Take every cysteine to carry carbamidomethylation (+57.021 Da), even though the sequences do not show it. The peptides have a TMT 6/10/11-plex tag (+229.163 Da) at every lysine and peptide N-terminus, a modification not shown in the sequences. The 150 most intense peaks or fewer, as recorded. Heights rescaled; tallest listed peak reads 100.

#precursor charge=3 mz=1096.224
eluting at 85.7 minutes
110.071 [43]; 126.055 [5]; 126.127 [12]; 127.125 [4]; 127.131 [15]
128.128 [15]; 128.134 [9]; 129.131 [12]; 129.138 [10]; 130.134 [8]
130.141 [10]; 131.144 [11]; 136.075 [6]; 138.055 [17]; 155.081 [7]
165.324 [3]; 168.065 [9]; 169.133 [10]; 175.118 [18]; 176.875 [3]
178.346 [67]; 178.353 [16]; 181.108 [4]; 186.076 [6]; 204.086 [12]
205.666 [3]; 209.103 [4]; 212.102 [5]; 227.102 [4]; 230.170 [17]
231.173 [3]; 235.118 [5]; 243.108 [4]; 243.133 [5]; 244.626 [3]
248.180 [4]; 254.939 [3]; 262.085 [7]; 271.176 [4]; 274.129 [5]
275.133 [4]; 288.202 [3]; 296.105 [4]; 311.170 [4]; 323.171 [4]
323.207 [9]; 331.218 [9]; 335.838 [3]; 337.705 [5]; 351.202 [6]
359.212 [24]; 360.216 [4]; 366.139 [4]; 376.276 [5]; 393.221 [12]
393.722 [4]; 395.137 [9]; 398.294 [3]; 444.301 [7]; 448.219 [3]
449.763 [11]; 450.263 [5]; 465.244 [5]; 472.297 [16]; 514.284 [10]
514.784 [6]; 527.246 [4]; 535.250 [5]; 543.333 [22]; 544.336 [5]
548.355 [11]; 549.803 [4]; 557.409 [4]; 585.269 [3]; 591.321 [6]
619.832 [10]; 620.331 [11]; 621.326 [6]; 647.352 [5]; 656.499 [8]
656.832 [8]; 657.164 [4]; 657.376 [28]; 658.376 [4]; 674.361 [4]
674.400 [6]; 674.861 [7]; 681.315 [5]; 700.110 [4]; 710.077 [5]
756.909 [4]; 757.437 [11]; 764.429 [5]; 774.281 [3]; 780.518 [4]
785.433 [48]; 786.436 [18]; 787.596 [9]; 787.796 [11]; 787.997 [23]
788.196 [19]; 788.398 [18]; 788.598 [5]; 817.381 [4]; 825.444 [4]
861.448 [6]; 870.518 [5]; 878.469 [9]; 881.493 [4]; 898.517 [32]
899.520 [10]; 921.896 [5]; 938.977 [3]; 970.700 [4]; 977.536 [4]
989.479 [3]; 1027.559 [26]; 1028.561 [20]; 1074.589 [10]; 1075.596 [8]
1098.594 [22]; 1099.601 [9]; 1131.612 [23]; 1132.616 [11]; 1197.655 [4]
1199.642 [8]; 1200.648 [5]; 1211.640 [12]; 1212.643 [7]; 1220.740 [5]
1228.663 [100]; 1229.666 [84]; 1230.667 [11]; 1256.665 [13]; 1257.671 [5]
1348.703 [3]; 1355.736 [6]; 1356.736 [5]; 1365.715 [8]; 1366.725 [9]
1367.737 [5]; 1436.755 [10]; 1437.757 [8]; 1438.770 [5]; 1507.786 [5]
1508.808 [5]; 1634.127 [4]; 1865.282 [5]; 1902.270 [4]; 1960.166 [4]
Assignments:
| m/z | ion |
|---|---|
| 175.118 | y1 +R |
| 288.202 | y2 +L |
| 548.355 | y4 +LF |
| 764.429 | y6 +SE |
| 878.469 | y7 +N |
| 977.536 | y8 +V |
| 1074.589 | y9 +P |
| 1131.612 | y10 +G |
| 1228.663 | y11 +P |
| 1365.715 | y12 +H |
| 1436.755 | y13 +A |
| 1507.786 | y14 +A |
| 359.212 | b1 +E |
| 472.297 | b2 +L |
| 543.333 | b3 +A |
| 657.376 | b4 +N |
| 785.433 | b5 +Q |
| 898.517 | b6 +L |
| 1027.559 | b7 +E |
| 1098.594 | b8 +A |
| 1199.642 | b9 +T |
| 1256.665 | b10 +G |
| 1355.736 | b11 +V |
| 271.176 | y2-NH3 |
| 861.448 | y7-NH3 |
| 1211.640 | y11-NH3 |
| 1348.703 | y12-NH3 |
| 674.361 | y12-H2O++ |
| 881.493 | b6-NH3 |
| 331.218 | a1 |
| 444.301 | a2 |
| 757.437 | a5 |
| 870.518 | a6 |
| 155.081 | int PG |
| 181.108 | int AH-CO |
| 209.103 | int AH |
| 235.118 | int HP |
| 243.108 | int NQ |
| 243.133 | int LE |
| 262.085 | int TC |
| 311.170 | int PVN |
| 351.202 | int PGPV |
| 395.137 | int CYA |
| 465.244 | int PGPVN |
| 527.246 | int PVNSE |
| 110.071 | imm H |
| 136.075 | imm Y |
| 230.170 | whole tag |
| 126.127 | tag reporter |
| 127.125 | tag reporter |
| 127.131 | tag reporter |
| 128.128 | tag reporter |
| 128.134 | tag reporter |
| 129.131 | tag reporter |
| 129.138 | tag reporter |
| 130.134 | tag reporter |
| 130.141 | tag reporter |
| 131.144 | tag reporter |
| 231.173 | whole tag isotope |
| 360.216 | b1 isotope |
| 544.336 | b3 isotope |
| 658.376 | b4 isotope |
| 786.436 | b5 isotope |
| 899.520 | b6 isotope |
| 1028.561 | b7 isotope |
| 1075.596 | y9 isotope |
| 1099.601 | b8 isotope |
| 1132.616 | y10 isotope |
| 1200.648 | b9 isotope |
| 1212.643 | y11-NH3 isotope |
| 1229.666 | y11 isotope |
| 1230.667 | y11 2nd isotope |
| 1257.671 | b10 isotope |
| 1356.736 | b11 isotope |
| 1366.725 | y12 isotope |
| 1367.737 | y12 2nd isotope |
| 1437.757 | y13 isotope |
| 1438.770 | y13 2nd isotope |
Suggested sequence: ELANQLEATGVTCYAAHPGPVNSELFLR (0.99)
Modified residues: only the fixed ones
Molecular formula: C142[13C]4H229N38[15N]O45S
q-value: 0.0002
Source protein: Dehydrogenase/reductase SDR family member 13 (DHRS13, Q6UX07)
Taxon: Homo sapiens

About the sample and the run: The study covers Homo sapiens and Mus musculus. Enzyme used for proteolysis: trypsin. Fragmentation: HCD; instrument: LTQ Orbitrap.